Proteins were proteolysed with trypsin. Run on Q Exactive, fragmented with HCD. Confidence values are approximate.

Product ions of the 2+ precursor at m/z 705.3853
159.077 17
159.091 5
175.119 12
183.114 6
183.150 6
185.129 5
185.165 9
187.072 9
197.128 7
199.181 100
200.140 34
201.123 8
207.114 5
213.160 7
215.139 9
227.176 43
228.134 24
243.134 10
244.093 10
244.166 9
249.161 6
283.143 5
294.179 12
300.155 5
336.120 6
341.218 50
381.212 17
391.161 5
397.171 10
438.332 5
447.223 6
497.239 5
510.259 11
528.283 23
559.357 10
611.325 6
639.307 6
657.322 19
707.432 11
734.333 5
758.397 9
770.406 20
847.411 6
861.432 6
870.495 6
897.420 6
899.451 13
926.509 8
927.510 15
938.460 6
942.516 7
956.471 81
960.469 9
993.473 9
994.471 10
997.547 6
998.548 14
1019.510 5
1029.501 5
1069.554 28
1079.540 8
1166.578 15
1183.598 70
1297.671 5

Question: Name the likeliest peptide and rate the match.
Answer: {"LINLGELEFSFK": "99%"}

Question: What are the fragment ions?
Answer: a2 (199.181); y8 (956.471); y10 (1183.598); b3 (341.218); b2 (227.176); int. IN-CO (200.140); y9 (1069.554); int. IN (228.134); y4 (528.283); y6 (770.406); y5 (657.322); y3 (381.212); int. GE-CO (159.077); y10-NH3 (1166.578); y7 (899.451); y2 (294.179); int. EL (243.134); int. GE (187.072); int. EL-CO (215.139); y8-H2O (938.460); y5-H2O (639.307); int. LGE (300.155)

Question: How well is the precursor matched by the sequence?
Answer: Theoretical m/z = 705.3874, thus error = -3.0 ppm.

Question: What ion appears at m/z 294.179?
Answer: m/z 294.179 = y2; the last 2 residues (FK), charge 1+.

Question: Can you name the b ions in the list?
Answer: b2 and b3.